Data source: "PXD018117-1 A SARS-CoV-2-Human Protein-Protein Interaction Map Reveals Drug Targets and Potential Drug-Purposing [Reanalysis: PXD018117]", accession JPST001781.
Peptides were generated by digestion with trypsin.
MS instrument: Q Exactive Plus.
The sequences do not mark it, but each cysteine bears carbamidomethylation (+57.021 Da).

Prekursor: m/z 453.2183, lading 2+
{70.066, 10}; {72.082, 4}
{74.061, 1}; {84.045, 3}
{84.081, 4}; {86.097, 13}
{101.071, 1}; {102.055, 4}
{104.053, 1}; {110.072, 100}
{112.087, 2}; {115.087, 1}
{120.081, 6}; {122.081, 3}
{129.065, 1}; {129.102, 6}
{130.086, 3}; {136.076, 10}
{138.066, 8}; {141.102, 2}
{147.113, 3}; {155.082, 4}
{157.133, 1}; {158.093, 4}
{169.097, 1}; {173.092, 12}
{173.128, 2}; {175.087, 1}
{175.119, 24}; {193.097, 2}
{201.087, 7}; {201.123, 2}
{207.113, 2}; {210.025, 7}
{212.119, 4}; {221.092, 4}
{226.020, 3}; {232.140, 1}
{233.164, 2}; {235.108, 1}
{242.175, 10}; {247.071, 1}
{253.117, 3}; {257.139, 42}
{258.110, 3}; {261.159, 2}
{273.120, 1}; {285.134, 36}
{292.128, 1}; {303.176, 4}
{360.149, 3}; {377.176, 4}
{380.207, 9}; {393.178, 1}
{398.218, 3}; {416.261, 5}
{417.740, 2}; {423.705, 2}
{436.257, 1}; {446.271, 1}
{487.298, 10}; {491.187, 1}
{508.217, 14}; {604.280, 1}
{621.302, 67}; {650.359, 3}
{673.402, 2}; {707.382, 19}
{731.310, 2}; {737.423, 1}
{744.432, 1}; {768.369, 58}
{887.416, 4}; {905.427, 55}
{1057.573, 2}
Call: HFLMSDR - very strong
Modifications: none; Theoretical neutral mass: 904.4225 Da; Share of listed intensity explained: 69%; Order not shown by the fragments: S5-D6
Peaks accounted for:
110.07 H immonium
621.30 y5
768.37 y6
905.43 parent
257.14 a2
285.13 b2
175.12 y1
508.22 y4
86.10 L/I immonium
380.21 b3-H2O
120.08 F immonium
158.09 y1-NH3
377.18 y3
360.15 y3-NH3
398.22 b3
261.16 int. FL
731.31 b6
112.09 R-NH3 immonium
233.16 int. FL-CO
491.19 y4-NH3
104.05 M immonium
273.12 y2-NH3
604.28 y5-NH3